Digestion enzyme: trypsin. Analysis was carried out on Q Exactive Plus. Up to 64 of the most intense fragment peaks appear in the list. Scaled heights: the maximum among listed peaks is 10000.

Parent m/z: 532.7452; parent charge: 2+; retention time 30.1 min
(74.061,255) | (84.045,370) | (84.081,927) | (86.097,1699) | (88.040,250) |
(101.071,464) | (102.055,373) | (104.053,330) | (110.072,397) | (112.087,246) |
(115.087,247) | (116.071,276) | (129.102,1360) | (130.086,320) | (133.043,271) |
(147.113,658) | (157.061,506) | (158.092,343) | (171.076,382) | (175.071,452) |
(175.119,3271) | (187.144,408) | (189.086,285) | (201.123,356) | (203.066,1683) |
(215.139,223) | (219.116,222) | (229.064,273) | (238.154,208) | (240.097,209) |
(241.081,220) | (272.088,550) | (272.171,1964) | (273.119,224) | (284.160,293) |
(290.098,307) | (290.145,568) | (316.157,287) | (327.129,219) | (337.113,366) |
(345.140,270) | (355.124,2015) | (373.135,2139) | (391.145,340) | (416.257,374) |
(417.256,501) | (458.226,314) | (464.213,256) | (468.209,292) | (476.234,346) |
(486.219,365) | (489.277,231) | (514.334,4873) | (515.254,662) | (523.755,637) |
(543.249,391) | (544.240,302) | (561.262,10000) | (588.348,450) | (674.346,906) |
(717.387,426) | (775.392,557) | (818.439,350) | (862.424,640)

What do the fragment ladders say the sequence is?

The precursor m/z of 532.7452 at charge 2+ translates to a neutral mass of 1063.476 Da.

Series: y; read from: C-terminus; start: water plus a proton (19.018):
y1 175.119: +156.101 = R
y2 290.145: +115.026 = D
y4 464.213: +174.068 = tentatively S + S
y5 561.262: +97.049 = P
y6 674.346: +113.084 = L/I
y7 775.392: +101.046 = T
y8 862.424: +87.032 = S
Interval from the last y ion to the full peptide (MH+): 202.06 = maybe A + M, or D + S; order not shown

For the b series, read from the N-terminus and start from a proton (1.007):
b2 203.066: +202.059 = maybe A + M, or D + S; order not shown
b3 290.098: +87.032 = S
b4 391.145: +101.047 = T

From these steps alone: <202.059>STLP<174.068>DR. L is written for L/I.

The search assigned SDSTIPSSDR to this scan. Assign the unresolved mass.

202.059: SD, 202.059 by calculation
174.068: SS, 174.064 by calculation
Total: 1063.478 Da calculated, 1063.476 Da from the precursor.

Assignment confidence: 99%
Fragment annotation: imm T (74.061), imm L/I (86.097), imm D (88.040), imm R-17 (112.087), y1-17 (158.092), internal-ST-18 (171.076), a2 (175.071), y1 (175.119), internal-TI-28 (187.144), internal-ST (189.086), b2 (203.066), internal-TI (215.139), b3-18 (272.088), y2-17 (273.119), b3 (290.098), y2 (290.145), b4-18 (373.135), b4 (391.145), y4 (464.213), b5-18 (486.219), y5-18 (543.249), y5-17 (544.240), y5 (561.262), y6 (674.346), y7 (775.392), y8 (862.424)